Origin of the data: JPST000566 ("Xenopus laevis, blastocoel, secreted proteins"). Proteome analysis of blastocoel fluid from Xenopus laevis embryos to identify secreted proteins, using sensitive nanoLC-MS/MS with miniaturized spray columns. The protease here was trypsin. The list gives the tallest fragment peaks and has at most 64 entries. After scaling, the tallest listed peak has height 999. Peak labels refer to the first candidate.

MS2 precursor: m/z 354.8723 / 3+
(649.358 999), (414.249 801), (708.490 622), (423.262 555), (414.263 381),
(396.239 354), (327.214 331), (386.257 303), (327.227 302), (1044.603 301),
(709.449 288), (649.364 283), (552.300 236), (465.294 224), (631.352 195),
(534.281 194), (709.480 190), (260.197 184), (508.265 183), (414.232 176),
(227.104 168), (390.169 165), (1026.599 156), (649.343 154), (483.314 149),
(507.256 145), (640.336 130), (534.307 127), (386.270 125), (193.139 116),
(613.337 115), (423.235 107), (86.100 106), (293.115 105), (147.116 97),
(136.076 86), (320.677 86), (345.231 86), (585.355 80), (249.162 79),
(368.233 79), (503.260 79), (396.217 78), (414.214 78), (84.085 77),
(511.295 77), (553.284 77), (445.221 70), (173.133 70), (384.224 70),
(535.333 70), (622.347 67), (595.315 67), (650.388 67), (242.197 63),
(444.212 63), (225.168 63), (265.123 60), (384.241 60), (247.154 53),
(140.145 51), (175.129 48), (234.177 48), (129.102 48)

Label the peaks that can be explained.
129.102 y1-H2O; 136.076 immonium Y; 147.116 y1; 227.104 int. PE; 242.197 a2; 247.154 b5-H2O++; 260.197 y2; 265.123 int. EY-CO; 293.115 int. EY; 320.677 b6++; 327.214 b3; 386.257 a4; 390.169 int. PEY; 396.239 b4-H2O; 414.249 b4; 423.262 y3; 445.221 y8-NH3++; 511.295 b5; 534.281 y4-H2O; 552.300 y4; 622.347 b6-H2O; 631.352 y5-H2O; 640.336 b6; 649.358 y5

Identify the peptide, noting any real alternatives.
RIGSPEYIK
Assignment confidence: confident, 99%

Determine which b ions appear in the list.
b3, b4, b5 and b6.

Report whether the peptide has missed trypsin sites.
Missed cleavages: 1; C-terminal to R1.